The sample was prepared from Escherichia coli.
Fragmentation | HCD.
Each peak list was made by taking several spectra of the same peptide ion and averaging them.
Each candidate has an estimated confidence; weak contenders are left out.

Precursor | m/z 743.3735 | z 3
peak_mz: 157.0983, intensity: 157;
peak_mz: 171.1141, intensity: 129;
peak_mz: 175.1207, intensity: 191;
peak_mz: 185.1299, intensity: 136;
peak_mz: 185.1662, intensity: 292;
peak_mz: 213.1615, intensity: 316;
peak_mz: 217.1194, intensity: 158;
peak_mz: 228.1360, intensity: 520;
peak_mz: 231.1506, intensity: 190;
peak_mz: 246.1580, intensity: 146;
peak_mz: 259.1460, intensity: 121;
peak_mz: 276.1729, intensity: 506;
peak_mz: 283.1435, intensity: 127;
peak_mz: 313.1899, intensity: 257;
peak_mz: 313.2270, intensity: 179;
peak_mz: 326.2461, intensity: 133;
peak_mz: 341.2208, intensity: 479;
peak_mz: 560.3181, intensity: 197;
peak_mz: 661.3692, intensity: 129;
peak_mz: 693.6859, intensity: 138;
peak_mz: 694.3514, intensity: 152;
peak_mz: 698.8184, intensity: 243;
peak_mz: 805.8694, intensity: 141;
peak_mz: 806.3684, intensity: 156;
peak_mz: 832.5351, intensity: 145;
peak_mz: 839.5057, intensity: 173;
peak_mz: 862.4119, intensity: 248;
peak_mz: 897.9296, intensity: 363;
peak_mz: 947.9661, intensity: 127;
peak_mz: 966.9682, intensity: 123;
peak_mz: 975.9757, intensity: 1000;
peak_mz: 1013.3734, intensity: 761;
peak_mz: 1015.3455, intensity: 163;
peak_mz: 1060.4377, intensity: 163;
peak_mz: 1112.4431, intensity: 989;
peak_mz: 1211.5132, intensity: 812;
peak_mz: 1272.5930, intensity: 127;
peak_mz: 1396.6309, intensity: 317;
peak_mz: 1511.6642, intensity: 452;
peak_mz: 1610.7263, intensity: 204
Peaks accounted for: {"175.12": "y1", "246.16": "y2", "259.15": "b2-NH3", "276.17": "b2", "694.35": "y20^3", "1015.35": "y9"}
Call: FKGVALVDGKVVCEATMMCAR
Estimated probability: 60%
Other possibilities: none